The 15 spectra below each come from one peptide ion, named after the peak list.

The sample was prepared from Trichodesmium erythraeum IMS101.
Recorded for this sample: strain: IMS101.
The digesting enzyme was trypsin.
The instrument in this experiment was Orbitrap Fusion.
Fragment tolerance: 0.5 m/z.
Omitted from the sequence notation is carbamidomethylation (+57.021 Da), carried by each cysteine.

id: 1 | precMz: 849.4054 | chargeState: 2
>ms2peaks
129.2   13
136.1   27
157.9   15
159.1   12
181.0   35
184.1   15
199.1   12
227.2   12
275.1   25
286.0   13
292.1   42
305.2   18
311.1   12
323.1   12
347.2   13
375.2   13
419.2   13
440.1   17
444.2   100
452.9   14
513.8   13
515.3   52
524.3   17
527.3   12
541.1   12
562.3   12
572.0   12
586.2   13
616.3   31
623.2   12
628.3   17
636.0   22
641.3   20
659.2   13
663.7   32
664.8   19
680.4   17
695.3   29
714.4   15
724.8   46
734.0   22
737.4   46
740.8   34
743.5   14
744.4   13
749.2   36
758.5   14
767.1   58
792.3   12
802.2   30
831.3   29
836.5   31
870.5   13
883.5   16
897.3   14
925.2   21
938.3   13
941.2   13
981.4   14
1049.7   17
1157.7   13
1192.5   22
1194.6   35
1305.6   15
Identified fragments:
347.2 y3
444.2 y4
616.3 y6
1192.5 y11
1305.6 y12
292.1 b2
129.2 y1-H2O
541.1 y5-H2O
275.1 b2-NH3
375.2 b3-H2O
Top hit: YQTLGDLYQGDPEAK
Certainty: near certain
Competing matches: none
Bond coverage: 6 of 14

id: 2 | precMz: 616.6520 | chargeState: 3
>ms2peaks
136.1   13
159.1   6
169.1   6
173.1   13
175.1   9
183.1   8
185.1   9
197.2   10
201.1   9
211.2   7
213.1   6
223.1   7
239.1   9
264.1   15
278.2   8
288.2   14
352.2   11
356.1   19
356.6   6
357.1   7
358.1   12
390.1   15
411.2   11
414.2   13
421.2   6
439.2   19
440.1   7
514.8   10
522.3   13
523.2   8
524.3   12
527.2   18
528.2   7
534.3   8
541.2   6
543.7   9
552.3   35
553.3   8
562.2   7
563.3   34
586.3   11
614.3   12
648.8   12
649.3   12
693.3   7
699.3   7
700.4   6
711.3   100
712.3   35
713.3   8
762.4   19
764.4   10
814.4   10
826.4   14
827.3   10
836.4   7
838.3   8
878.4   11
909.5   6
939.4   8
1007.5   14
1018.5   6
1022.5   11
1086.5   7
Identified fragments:
175.1 y1
390.1 y4
527.2 y5
264.1 y5 2+
614.3 y6
711.3 y7
356.1 y7 2+
826.4 y8
939.4 y9
1086.5 y10
543.7 y10 2+
648.8 y12 2+
201.1 b2
439.2 b4
552.3 b5
649.3 b6
762.4 b7
909.5 b8
1022.5 b9
693.3 y7-H2O
183.1 b2-H2O
421.2 b4-H2O
534.3 b5-H2O
173.1 a2
411.2 a4
524.3 a5
440.1 b4 13C
528.2 y5 13C
553.3 b5 13C
712.3 y7 13C
827.3 y8 13C
Top hit: SLTHLPIM[+15.9949]IDPSHGTGR
Certainty: near certain
Competing matches: none
Bond coverage: 12 of 16

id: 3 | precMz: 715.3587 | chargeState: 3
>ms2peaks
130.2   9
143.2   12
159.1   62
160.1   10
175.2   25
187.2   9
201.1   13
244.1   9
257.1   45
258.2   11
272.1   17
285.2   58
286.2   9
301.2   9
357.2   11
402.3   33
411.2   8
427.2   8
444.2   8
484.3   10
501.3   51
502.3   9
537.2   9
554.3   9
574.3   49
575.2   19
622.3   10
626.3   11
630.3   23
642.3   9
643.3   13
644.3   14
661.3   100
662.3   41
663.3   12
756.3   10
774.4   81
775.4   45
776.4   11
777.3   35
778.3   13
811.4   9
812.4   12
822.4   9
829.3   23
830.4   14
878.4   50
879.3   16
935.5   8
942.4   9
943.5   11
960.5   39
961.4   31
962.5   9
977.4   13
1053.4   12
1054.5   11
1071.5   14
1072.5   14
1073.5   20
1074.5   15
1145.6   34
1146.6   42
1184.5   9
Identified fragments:
175.2 y1
402.3 y3
574.3 y5
661.3 y6
774.4 y7
960.5 y8
1073.5 y9
537.2 y9 2+
244.1 b2
357.2 b3
444.2 b4
643.3 b6
829.3 b8
1071.5 b10
1184.5 b11
257.1 y2-NH3
644.3 y6-NH3
943.5 y8-NH3
427.2 b4-NH3
554.3 b5-H2O
626.3 b6-NH3
811.4 b8-H2O
812.4 b8-NH3
1053.4 b10-H2O
159.1 immonium W
575.2 y5 13C
662.3 y6 13C
775.4 y7 13C
830.4 b8 13C
1074.5 y9 13C
Top hit: QDISQAEGLELWLSGDQVR
Certainty: near certain
Competing matches: none
Bond coverage: 12 of 18

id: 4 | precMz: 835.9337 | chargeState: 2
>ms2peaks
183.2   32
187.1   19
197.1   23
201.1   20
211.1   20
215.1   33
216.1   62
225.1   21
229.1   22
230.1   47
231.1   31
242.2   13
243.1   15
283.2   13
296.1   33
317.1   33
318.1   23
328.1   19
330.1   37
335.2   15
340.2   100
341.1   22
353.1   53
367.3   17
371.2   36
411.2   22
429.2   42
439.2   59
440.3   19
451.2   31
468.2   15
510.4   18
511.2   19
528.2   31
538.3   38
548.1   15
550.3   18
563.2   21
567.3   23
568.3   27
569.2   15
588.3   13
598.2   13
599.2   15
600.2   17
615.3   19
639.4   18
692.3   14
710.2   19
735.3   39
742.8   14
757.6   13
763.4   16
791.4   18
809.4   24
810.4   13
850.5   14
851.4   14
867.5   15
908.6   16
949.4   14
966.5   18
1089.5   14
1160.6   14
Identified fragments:
335.2 y3
548.1 y5
763.4 y7
243.1 b2
371.2 b3
468.2 b4
710.2 b6
809.4 b7
908.6 b8
225.1 b2-H2O
353.1 b3-H2O
451.2 b4-NH3
563.2 b5-H2O
692.3 b6-H2O
791.4 b7-H2O
215.1 a2
810.4 b7 13C
Top hit: EIQPIEVVTNNVSQT
Certainty: near certain
Competing matches: none
Bond coverage: 8 of 14

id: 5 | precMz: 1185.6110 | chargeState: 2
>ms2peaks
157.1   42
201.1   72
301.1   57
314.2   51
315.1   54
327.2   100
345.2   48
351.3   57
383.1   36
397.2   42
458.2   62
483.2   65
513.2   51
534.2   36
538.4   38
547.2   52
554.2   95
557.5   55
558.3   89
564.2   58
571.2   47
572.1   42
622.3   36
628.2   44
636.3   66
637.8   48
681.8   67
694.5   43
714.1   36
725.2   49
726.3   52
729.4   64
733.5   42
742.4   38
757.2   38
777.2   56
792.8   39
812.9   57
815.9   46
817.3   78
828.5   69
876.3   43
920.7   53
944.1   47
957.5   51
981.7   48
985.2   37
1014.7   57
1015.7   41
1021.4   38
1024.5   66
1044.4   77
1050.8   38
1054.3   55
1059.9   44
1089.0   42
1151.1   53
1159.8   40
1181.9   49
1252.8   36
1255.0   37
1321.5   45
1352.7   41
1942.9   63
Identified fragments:
345.2 y3
458.2 y4
828.5 y8
1014.7 y9
564.2 y10 2+
1942.9 y17
201.1 b2
315.1 b3
157.1 y1-H2O
636.3 b6-H2O
1015.7 y9 13C
Top hit: SINLPESEDEEIWSALVLGLR
Certainty: near certain
Competing matches: none
Bond coverage: 8 of 20

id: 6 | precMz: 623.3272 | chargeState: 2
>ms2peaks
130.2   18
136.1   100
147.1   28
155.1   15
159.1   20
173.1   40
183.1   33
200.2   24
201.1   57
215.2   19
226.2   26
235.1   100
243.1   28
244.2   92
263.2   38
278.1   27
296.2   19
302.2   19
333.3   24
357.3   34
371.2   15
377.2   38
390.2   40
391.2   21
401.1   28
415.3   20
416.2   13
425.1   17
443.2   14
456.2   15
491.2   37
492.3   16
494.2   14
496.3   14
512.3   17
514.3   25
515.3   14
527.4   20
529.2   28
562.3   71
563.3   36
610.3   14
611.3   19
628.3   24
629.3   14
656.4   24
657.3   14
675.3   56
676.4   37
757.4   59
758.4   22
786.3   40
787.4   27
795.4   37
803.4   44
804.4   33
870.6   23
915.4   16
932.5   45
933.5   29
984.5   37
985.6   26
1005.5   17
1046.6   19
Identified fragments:
147.1 y1
333.3 y2
390.2 y3
491.2 y4
562.3 y5
675.3 y6
803.4 y7
932.5 y8
201.1 b2
443.2 b4
915.4 y8-NH3
183.1 b2-H2O
296.2 b3-H2O
425.1 b4-H2O
173.1 a2
159.1 immonium W
492.3 y4 13C
933.5 y8 13C
Top hit: EALEQIATGWK
Certainty: near certain
Competing matches: none
Bond coverage: 9 of 10

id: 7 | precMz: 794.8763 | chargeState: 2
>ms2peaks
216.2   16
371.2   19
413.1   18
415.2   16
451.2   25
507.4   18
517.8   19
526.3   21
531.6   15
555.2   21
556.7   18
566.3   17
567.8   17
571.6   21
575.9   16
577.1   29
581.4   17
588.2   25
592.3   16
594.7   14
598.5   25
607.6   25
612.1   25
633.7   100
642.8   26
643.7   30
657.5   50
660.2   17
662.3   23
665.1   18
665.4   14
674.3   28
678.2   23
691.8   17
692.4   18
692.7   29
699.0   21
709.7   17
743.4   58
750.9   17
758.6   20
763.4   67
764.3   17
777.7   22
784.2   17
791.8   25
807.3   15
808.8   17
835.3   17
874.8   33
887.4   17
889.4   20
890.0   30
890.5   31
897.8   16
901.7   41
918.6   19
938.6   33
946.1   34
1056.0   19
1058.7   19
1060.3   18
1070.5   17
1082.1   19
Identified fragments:
216.2 b2
371.2 y3-H2O
588.2 b5 or y5
Top hit: SQENELGGGEAQELK
Certainty: very likely
Competing matches: none
Bond coverage: 1 of 14

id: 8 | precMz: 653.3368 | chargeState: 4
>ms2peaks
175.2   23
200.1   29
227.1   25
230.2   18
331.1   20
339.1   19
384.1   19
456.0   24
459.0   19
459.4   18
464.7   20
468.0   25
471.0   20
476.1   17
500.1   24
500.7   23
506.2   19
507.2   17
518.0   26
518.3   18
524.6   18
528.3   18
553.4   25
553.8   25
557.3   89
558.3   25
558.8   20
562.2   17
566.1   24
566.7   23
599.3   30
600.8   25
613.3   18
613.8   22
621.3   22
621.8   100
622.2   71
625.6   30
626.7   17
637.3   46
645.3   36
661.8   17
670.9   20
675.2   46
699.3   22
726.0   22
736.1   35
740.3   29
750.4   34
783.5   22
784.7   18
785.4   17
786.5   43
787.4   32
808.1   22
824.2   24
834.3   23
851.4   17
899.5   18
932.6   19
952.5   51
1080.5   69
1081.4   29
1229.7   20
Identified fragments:
331.1 y3
557.3 y5
786.5 y7
899.5 y8
1229.7 y11
736.1 y13 2+
785.4 y14 2+
227.1 y2-NH3
558.3 y5 13C
Top hit: LPEEDKNSQVLQNSEITKPESPK
Certainty: very likely
Competing matches: none
Bond coverage: 7 of 22

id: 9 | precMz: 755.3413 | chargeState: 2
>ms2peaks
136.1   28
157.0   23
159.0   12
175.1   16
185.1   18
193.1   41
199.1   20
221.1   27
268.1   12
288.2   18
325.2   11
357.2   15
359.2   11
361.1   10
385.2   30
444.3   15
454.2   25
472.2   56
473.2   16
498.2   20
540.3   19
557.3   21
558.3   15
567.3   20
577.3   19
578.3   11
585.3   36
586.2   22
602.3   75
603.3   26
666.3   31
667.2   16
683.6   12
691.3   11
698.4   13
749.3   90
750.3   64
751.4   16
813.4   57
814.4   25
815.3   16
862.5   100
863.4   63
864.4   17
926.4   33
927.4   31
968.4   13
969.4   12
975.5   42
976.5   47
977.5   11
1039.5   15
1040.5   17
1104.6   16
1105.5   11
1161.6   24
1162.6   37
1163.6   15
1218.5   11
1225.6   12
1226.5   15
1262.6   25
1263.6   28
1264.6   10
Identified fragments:
577.3 y5
968.4 y8
1218.5 y10
221.1 b2
361.1 b4-H2O
193.1 a2
136.1 immonium Y
Top hit: GYASYYDISVEDK
Certainty: very likely
Competing matches: none
Bond coverage: 4 of 12

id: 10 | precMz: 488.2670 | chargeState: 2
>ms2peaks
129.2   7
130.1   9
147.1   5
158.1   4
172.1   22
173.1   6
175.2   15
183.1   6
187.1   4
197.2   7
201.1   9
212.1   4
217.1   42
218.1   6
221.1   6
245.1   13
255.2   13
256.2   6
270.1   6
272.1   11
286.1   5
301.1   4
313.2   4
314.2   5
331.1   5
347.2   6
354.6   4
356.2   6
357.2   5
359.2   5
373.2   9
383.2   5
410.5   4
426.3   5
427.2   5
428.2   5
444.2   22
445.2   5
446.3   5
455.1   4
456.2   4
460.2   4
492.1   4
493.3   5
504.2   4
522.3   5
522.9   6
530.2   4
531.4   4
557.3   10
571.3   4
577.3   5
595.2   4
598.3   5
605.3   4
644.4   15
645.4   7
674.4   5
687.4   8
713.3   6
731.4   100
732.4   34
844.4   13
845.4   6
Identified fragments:
175.2 y1
272.1 y2
373.2 y3
444.2 y4
557.3 y5
644.4 y6
731.4 y7
844.4 y8
245.1 b2
158.1 y1-NH3
255.2 y2-NH3
356.2 y3-NH3
426.3 y4-H2O
713.3 y7-H2O
314.2 b3-H2O
217.1 a2
504.2 a5
445.2 y4 13C
645.4 y6 13C
732.4 y7 13C
845.4 y8 13C
Top hit: MLSSLATPR
Certainty: near certain
Competing matches: none
Bond coverage: 8 of 8

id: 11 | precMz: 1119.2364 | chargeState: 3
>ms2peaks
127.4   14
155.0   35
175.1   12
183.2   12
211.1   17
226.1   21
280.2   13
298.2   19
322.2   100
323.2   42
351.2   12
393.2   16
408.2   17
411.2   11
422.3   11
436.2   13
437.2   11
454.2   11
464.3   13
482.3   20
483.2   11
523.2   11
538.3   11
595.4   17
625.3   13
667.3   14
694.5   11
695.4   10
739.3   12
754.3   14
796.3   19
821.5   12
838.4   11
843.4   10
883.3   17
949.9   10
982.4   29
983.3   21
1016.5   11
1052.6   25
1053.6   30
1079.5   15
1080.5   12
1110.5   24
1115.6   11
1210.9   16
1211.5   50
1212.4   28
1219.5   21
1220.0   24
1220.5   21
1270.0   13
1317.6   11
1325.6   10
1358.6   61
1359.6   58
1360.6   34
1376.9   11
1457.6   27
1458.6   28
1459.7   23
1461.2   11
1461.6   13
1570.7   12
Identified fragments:
175.1 y1
322.2 y2
538.3 y4
667.3 y5
796.3 y6
982.4 y7
1110.5 y8
1211.5 y9
1358.6 y10
1457.6 y11
1570.7 y12
1219.5 y20 2+
1325.6 y22 2+
1461.2 y25 2+
155.0 b2
226.1 b3
436.2 b5
523.2 b6
949.9 b19 2+
408.2 a5
983.3 y7 13C
1212.4 y9 13C
1359.6 y10 13C
1458.6 y11 13C
Top hit: GPAPLSLALVHANVSDDKLVFTQWEETDFR
Certainty: near certain
Competing matches: none
Bond coverage: 17 of 29

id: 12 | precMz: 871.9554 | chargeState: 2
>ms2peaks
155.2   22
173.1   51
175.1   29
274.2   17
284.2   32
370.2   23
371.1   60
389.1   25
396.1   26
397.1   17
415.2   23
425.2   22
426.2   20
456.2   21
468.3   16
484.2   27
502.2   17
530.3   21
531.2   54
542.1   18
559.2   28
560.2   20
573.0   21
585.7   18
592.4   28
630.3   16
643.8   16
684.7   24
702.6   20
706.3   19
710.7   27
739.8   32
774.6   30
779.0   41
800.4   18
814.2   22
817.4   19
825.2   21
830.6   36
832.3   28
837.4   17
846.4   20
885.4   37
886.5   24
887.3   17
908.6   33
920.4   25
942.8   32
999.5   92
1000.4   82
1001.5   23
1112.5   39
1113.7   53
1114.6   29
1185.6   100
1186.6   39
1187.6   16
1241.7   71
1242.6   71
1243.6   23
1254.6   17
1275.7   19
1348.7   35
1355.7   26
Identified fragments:
175.1 y1
274.2 y2
530.3 y4
885.4 y7
999.5 y8
1112.5 y9
1241.7 y10
173.1 b2
389.1 b4
502.2 b5
155.2 b2-H2O
371.1 b4-H2O
484.2 b5-H2O
886.5 y7 13C
Top hit: ATESIEINQNLQQVR
Certainty: near certain
Competing matches: none
Bond coverage: 9 of 14

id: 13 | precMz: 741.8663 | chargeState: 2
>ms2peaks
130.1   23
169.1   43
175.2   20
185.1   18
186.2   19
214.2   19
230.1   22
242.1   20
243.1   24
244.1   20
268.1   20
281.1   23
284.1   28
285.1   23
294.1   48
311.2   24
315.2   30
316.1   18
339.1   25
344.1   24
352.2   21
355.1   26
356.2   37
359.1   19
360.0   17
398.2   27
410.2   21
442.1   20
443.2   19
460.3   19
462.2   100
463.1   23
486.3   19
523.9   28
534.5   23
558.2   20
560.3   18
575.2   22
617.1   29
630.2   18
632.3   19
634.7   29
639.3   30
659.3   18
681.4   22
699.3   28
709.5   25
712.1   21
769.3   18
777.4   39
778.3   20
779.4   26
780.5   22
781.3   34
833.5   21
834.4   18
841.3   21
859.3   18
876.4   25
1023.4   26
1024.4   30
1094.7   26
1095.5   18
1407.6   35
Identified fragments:
294.1 y2
462.2 y4
777.4 y7
243.1 b2
356.2 b3
130.1 y1-NH3
630.2 y6-H2O
339.1 b3-NH3
534.5 b5-H2O
632.3 b6-NH3
463.1 y4 13C
778.3 y7 13C
Top hit: QNLPVPGESVPAM[+15.9949]Q
Certainty: very likely
Competing matches: none
Bond coverage: 5 of 13

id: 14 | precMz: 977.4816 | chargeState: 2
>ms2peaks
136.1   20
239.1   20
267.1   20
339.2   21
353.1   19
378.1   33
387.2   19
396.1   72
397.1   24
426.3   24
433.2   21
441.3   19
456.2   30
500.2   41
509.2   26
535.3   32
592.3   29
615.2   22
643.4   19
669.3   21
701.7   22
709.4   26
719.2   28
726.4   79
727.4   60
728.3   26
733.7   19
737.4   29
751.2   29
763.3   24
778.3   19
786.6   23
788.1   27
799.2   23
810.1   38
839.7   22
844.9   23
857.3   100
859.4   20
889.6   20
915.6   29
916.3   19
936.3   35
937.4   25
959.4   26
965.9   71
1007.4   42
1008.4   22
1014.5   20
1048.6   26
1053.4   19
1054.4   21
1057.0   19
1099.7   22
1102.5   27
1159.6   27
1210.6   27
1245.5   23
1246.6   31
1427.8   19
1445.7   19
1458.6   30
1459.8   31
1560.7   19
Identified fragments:
387.2 y3
500.2 y4
726.4 y6
1245.5 y11
1445.7 y13
267.1 b2
396.1 b3
509.2 b4
709.4 b6
1427.8 y13-H2O
378.1 b3-H2O
592.3 b5-H2O
1210.6 b11-H2O
239.1 a2
397.1 b3 13C
Top hit: EHEITVFSVADPELPDR
Certainty: very likely
Competing matches: none
Bond coverage: 7 of 16

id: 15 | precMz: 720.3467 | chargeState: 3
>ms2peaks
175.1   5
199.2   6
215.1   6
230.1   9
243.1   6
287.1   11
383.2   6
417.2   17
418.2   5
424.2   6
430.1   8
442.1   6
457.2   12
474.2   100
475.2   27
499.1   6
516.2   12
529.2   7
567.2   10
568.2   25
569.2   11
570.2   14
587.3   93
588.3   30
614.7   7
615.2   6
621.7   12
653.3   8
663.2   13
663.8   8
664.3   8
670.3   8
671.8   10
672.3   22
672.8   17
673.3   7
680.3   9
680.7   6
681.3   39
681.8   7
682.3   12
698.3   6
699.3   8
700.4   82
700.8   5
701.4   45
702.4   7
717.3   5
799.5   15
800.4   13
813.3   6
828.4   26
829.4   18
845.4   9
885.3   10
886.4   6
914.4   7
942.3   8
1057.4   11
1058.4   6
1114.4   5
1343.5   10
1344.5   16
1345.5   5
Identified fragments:
175.1 y1
417.2 y4
474.2 y5
587.3 y6
700.4 y7
799.5 y8
698.3 b6
845.4 b7
680.7 b13 2+
215.1 y2-NH3
457.2 y5-NH3
570.2 y6-NH3
430.1 b4-H2O
567.2 b5-H2O
568.2 b5-NH3
680.3 b6-H2O
828.4 b7-NH3
885.3 b8-NH3
942.3 b9-NH3
1057.4 b10-NH3
1343.5 b13-NH3
670.3 a6
671.8 b13-H2O 2+ or y20-H2O 3+
418.2 y4 13C
475.2 y5 13C
569.2 b5-NH3 13C
588.3 y6 13C
829.4 b7-NH3 13C
886.4 b8-NH3 13C
1058.4 b10-NH3 13C
Top hit: QGFDHLFGGDGNDVLIGGQGR
Certainty: very likely
Competing matches: none
Bond coverage: 8 of 20